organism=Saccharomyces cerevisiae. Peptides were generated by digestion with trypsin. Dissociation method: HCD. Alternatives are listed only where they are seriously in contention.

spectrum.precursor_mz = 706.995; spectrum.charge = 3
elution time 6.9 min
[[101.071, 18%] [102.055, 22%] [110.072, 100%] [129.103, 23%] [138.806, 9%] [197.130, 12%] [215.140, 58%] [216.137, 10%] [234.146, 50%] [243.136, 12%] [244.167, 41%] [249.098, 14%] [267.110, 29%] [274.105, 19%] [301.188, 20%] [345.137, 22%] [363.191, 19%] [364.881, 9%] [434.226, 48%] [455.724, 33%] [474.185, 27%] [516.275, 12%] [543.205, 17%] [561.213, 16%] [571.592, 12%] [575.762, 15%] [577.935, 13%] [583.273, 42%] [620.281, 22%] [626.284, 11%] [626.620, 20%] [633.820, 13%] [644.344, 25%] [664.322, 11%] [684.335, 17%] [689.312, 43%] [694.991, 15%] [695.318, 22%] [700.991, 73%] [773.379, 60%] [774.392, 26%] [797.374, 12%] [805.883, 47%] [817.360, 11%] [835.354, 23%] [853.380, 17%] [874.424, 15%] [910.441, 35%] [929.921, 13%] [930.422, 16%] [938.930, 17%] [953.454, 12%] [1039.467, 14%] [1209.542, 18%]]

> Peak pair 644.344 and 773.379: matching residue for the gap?
The residue mass of glutamate (E) is 129.043, which matches the gap of 129.035.

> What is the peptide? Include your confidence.
ELEHENTVQEHEQNTGPK 0.99

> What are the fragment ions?
y2 = 244.167, y3 = 301.188, y5 = 516.275, y6 = 644.344, y7 = 773.379, y8 = 910.441, y8^2 = 455.724, y9 = 1039.467, y12^2 = 684.335, y14^2 = 805.883, y15^3 = 583.273, y16^2 = 938.930, y16^3 = 626.284, b2 = 243.136, b7 = 853.380, b10 = 1209.542, y1-18 = 129.103, y10-17^2 = 575.762, y14-17^2 = 797.374, y16-18^2 = 929.921, y16-17^2 = 930.422, b7-18 = 835.354, a1 = 102.055, a2 = 215.140, p-18^3 = 700.991, int(EH-18) = 249.098, int(EH) = 267.110, Imm-Q = 101.071, Imm-H = 110.072, y16^3+i = 626.620